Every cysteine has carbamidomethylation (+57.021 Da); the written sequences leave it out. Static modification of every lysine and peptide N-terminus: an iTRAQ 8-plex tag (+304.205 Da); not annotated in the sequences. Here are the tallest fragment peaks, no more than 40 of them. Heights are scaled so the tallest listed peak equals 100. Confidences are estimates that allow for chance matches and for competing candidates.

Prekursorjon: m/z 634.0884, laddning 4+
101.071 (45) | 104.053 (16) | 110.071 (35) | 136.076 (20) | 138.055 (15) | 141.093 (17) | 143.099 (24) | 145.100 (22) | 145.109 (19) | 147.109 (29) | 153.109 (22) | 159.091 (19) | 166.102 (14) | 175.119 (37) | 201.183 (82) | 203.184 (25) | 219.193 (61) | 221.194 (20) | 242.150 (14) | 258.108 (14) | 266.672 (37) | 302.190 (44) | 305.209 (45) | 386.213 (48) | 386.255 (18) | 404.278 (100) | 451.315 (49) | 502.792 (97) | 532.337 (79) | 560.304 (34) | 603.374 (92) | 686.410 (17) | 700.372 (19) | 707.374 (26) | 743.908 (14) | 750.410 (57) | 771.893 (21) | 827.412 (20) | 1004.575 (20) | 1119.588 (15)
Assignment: VQAM[Oxidation]IQEFFN[Deamidated]GKEPNR
How sure: 0.99
Other possibilities: nothing close
Modified residues: oxidation on M4 and deamidation on N10 | Elemental formula: C98[13C]14H177N29[15N]2O33S | Calculated mass: 2532.3256 Da | Precursor error: -0.4 ppm | Explained intensity: 56% | Bond coverage: 10 of 15 | Order taken from the database: I5-Q6, G11-E13, P14-N15
Assigned peaks: 101.071 = imm Q, 104.053 = imm M, 175.119 = y1, 242.150 = int. IQ, 258.108 = int. QE, 305.209 = intact tag, 386.213 = y3, 404.278 = b1, 502.792 = y6++, 532.337 = b2, 560.304 = y7++, 603.374 = b3, 686.410 = b4-CH4SO, 707.374 = y9++, 750.410 = b4, 771.893 = y10++, 827.412 = y11-NH3++, 1004.575 = y6

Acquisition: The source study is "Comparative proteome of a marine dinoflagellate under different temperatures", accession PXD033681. The sample is from Prorocentrum donghaiense. The sample: material: cells; medium: K medium in filtered seawater (30 psu); itraq mix: 19, 22, 25 and 28 °C, two biological replicates each. Protein digestion was performed with trypsin. Data were collected with HCD fragmentation on Q Exactive.